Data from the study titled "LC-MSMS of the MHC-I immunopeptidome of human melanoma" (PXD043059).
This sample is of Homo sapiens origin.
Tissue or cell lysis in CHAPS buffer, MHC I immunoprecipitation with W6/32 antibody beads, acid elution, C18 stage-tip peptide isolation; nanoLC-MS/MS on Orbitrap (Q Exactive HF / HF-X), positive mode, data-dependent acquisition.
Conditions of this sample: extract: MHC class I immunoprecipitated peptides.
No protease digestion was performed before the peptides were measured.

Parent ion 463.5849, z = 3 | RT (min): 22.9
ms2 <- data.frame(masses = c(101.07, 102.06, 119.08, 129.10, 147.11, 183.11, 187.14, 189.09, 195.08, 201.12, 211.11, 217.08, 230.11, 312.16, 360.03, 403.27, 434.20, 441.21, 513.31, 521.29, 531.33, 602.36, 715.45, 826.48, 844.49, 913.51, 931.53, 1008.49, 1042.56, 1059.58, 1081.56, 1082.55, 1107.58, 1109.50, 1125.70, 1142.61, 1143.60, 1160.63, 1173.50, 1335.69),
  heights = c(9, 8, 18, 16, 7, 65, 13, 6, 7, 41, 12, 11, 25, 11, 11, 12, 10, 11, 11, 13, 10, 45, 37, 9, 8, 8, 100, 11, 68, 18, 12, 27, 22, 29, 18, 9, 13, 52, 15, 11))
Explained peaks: y8 at 931.53, y9-NH3 at 1042.56, y10 at 1160.63, y5 at 602.36, a2 at 201.12, y6 at 715.45, internal TQ at 230.11, y9 at 1059.58, y1-H2O at 129.10, y10-NH3 at 1143.60, y9-H2O++ at 521.29, y3 at 403.27, b2-H2O at 211.11, b4-NH3 at 441.21, b3-H2O at 312.16, y4-H2O at 513.31, internal SE at 217.08, y4 at 531.33, Q immonium at 101.07, y7-H2O at 826.48, y10-H2O at 1142.61, y7 at 844.49, a1 at 102.06, y8-H2O at 913.51, y1 at 147.11, internal SE-CO at 189.09
What it could be:
1. EVTQSEIAQKQK, probability 99%
Modifications: none | Calculated mass: 1387.7307 Da | Explained intensity: 68% | From protein: Alpha-parvin (PARVA, Q9NVD7) | Residues whose order the peaks leave open: E1-V2, K10-Q11